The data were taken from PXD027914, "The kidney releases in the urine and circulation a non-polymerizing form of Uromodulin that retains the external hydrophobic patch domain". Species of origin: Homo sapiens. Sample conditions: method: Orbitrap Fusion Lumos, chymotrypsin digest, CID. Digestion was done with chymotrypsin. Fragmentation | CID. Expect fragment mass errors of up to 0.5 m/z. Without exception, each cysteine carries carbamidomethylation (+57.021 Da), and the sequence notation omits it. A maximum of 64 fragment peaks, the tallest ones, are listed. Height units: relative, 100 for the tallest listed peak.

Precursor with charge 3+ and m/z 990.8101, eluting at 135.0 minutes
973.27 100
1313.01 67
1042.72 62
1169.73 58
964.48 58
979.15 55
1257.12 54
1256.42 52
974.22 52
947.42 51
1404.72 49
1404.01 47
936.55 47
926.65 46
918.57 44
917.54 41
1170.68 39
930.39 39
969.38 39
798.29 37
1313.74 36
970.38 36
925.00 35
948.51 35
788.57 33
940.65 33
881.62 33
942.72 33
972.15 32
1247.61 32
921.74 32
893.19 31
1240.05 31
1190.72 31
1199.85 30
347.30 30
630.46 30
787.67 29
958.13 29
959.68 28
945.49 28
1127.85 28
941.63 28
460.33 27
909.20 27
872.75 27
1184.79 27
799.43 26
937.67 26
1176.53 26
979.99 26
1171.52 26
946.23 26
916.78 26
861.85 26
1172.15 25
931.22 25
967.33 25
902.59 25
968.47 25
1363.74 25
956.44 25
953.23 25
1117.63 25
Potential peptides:
1. SITDGEGLDM[+15.9949]FDVITDQETQEGIITVK 90%
Molecular formula: C126H204N30O50S; Monoisotopic mass: 2969.4063 Da; Precursor error: +0.7 ppm; Intensity explained: 20%; Bond coverage: 7 of 26; Protein's organism: Homo sapiens; Residues whose order the peaks leave open: S1-E6, G7-Q17, E18-T19, Q20-E21, T25-K27
Peak identities:
- b24++, 1313.01
- b19++, 1042.72
- b23++, 1256.42
- b17-H2O++, 918.57
- b22-H2O++, 1190.72
- b22++, 1199.85
- y3, 347.30
- y6, 630.46
- y17-H2O++, 959.68
- y4, 460.33
- y21++, 1184.79
- y10, 1117.63